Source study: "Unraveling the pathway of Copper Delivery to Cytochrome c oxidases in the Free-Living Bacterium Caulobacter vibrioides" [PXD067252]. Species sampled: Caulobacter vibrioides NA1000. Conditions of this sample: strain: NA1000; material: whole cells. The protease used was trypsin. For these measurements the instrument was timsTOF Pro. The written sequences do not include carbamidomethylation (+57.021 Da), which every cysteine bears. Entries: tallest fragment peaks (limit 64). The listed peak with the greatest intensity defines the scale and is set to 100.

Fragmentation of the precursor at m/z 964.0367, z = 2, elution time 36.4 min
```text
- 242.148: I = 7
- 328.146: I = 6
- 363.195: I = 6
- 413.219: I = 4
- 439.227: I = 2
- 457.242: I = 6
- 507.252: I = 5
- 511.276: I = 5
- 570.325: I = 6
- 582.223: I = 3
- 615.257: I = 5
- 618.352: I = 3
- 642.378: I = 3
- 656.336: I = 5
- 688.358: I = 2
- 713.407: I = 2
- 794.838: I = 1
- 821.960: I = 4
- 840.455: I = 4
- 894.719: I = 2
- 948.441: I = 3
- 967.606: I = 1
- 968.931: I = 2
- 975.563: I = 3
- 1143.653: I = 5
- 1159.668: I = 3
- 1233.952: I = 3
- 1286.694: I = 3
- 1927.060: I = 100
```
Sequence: GVQTALAQALGKTPEVSTR
Probability: 90%
Not ruled out: n/a
Mods: none; Chemical formula: C82H143N25O28; Monoisotopic mass: 1926.0534 Da; Precursor mass error: +2.8 ppm; Matched intensity: 65%; Cleavages seen: 7 of 18; Observed mass: 1926.059 Da; Residues the ladder does not order: G1-Q3, T4-A5, Q8-A9, L10-T13, P14-V16, S17-R19
Peak assignments: 1927.060 -> prec, 363.195 -> y3, 457.242 -> b5, 570.325 -> b6, 840.455 -> b9, 821.960 -> y16(2+), 1286.694 -> y12, 439.227 -> b5-H2O, 688.358 -> y6